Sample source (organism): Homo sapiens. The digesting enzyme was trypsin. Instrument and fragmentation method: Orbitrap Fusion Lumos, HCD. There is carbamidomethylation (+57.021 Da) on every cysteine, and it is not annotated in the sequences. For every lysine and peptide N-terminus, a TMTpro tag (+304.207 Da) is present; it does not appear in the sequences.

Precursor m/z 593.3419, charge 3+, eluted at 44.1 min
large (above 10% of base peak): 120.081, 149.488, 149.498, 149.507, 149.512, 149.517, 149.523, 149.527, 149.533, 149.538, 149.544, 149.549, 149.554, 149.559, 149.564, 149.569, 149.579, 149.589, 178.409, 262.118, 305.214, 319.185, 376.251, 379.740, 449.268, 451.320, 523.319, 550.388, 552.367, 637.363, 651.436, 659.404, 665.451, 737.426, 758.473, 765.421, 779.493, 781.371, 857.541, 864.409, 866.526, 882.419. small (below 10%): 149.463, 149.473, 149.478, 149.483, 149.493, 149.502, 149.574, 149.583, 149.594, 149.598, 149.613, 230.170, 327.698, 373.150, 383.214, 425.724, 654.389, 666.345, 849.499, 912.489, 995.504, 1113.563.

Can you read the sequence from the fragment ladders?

For the precursor at m/z 593.3419 in charge state 3+, the neutral mass is 1777.004 Da.

Beginning at water plus a proton (19.018), read the y ions from the C-terminus:
y1 451.320: +432.302 = K(+304.21)
y2 552.367: +101.047 = T
y3 665.451: +113.084 = L/I
y4 779.493: +114.042 = N
y5 866.526: +87.033 = S
Subtracting the last y ion from MH+: 911.49 = a stretch that the mass alone does not identify

b series, reading in from the N-terminus, initial value a proton (1.007):
b1 376.251: +375.244 = A with the terminal +304.21
b2 523.319: +147.068 = F
b3 637.363: +114.044 = N
b4 765.421: +128.058 = Q
b5 912.489: +147.068 = F
b7 1113.563: +201.074 = a gap that fits N + S (order open)
Subtract the last b ion from the whole peptide (MH+, less water): 646.44 = a stretch that the mass alone does not identify

The sequence assigned to this spectrum is AFNQFSNLTK, and its computed mass is 1777.002 Da. Note that the steps do not separate L from I.

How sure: very high
What each peak is:
- 120.08: Imm-F
- 305.21: intact tag
- 376.25: b1
- 451.32: y1
- 523.32: b2
- 552.37: y2
- 637.36: b3
- 665.45: y3
- 737.43: a4
- 765.42: b4
- 779.49: y4
- 849.50: y5-NH3
- 866.53: y5
- 912.49: b5
- 1113.56: b7